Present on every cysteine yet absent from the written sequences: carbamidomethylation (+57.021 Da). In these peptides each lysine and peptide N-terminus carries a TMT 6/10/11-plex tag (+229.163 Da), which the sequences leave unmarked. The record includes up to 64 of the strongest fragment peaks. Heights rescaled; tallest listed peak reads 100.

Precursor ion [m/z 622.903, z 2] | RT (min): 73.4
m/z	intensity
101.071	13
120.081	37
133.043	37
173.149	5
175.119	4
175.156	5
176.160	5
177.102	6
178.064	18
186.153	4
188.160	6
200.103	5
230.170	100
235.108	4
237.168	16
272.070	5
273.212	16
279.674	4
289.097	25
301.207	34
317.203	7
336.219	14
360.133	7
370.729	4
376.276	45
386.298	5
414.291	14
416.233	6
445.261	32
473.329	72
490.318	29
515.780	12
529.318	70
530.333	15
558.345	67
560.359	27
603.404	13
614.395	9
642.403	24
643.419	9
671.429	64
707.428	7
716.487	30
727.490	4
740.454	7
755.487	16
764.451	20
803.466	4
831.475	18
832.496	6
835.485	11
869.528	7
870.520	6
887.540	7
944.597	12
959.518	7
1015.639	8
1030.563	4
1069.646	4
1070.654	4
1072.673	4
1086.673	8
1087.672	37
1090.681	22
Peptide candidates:
* ALDLINK	high
PTMs: only the fixed ones; Formula: C51[13C]8H103N11[15N]2O15; Calculated mass: 1243.7906 Da; Intensity explained: 37%; Bond coverage: 6 of 6; Order taken from the database: none
Ion assignments: 376.28: y1, 490.32: y2, 603.40: y3, 716.49: y4, 944.60: y6, 301.21: b1, 414.29: b2, 529.32: b3, 642.40: b4, 755.49: b5, 869.53: b6, 273.21: a1, 386.30: a2, 727.49: a5, 614.40: precursor-NH3²⁺, 230.17: intact tag
Another precursor seems to contribute: SQLICQAAGFSPK (3+), giving 445.26: b2, 473.33: y2, 558.35: b3, 560.36: y3, 671.43: b4, 707.43: y4, 764.45: y5, 835.49: y6, 959.52: b6

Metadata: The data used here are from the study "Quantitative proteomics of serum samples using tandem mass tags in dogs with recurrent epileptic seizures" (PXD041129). This sample is of Canis lupus origin. Sample details: material: serum. Digestion of the proteins employed trypsin. Acquisition was done on Q Exactive.